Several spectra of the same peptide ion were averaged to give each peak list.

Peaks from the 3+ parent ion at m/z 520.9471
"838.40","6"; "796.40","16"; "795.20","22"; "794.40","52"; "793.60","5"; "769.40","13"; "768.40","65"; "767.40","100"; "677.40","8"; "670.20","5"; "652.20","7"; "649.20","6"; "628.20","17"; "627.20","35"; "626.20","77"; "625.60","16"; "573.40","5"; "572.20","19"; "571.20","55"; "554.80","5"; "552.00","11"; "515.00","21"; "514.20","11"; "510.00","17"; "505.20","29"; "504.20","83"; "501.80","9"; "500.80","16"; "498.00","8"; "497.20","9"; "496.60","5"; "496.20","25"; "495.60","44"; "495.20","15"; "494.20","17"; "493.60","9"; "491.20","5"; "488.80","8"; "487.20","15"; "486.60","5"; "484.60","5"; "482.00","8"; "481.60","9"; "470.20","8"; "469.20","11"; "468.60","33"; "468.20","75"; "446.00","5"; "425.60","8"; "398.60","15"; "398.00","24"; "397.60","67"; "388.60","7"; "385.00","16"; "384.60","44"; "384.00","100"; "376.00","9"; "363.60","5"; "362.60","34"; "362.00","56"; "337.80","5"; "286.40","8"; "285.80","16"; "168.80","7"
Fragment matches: 571.20 [y5], 670.20 [y6], 767.40 [y7], 384.00 [y7²⁺], 838.40 [y8], 468.20 [y9²⁺], 504.20 [y10²⁺], 626.20 [b6], 362.00 [b7²⁺], 794.40 [b8], 397.60 [b8²⁺], 495.60 [b10²⁺], 388.60 [b8-H2O²⁺], 515.00 [precursor-H2O³⁺], 572.20 [y5 M+1], 627.20 [b6 M+1], 768.40 [y7 M+1]
Putative IDs:
1. KEEAPAPAPVPETPK, probability 99%
Modifications: none; Formula: C70H113N17O23; Monoisotopic mass: 1559.8195 Da; Residues whose order the peaks leave open: K1-P5, P11-K15

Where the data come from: Derived from Danio rerio. Fragmented by CID. Expect fragment mass errors of up to 0.5 m/z.